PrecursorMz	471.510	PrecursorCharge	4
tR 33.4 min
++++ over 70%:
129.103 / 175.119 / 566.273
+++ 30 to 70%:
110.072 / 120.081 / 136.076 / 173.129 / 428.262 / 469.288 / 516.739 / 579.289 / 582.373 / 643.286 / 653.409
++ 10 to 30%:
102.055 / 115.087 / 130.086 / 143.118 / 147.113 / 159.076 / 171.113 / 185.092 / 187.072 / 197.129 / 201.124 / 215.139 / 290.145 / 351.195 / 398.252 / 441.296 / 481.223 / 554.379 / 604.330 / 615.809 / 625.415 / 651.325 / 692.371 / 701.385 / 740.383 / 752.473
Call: LRQALAVVAEQEREDR
Certainty: very strong
Mods: none; Calculated monoisotopic mass: 1882.0021 Da; Intensity explained: 43%; Precursor neutral mass: 1882.011 Da; Order taken from the database: L1-Q3, E10-E14
Assigned peaks: 175.12 y1, 566.27 y9++, 516.74 y8++, 653.41 b6, 469.29 b4, 582.37 b5, 615.81 y10++, 651.33 y11++, 625.42 a6, 290.15 y2, 398.25 b3, 554.38 a5, 441.30 a4, 102.06 imm(E), 481.22 y7++, 752.47 b7

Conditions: The origin of the sample is Homo sapiens. Sample details: material: fibroblast cells; treatment: interleukin 1-beta; extract: nuclear protein fraction; method: data-dependent LC-MS/MS, Q Exactive, label-free. Digestion: trypsin. The peptide ions were fragmented by HCD.